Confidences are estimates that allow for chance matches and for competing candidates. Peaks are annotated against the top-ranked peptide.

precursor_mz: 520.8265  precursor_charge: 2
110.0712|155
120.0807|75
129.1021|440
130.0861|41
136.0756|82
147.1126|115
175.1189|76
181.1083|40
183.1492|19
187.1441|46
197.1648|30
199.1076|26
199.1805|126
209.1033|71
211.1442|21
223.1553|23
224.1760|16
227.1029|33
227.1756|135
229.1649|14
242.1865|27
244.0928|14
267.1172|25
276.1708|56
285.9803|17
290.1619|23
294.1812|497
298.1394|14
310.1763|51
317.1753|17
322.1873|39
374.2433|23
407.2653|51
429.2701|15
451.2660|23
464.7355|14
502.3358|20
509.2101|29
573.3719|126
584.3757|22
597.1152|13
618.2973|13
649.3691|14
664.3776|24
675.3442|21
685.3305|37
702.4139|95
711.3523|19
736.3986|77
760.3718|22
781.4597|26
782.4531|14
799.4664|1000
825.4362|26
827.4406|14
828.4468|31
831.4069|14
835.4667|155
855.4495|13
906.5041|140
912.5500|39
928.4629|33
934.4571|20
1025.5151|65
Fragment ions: {"175.1189": "y1 +R", "502.3358": "y4 +TII", "573.3719": "y5 +A", "702.4139": "y6 +E", "799.4664": "y7 +P", "912.5500": "y8 +I", "242.1865": "b2 +KI", "781.4597": "y7-H2O", "224.1760": "b2-H2O", "298.1394": "internal-PEA"}
Proposed sequence: KIPEATIIR (99%)
Precursor mass error: -0.5 ppm
Explained intensity: 31%
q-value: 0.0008
Neutral mass: 1039.638 Da
Termini: one end was not made by the enzyme

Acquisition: Proteins were cut into peptides with trypsin. Instrument of acquisition: Orbitrap Exploris 480.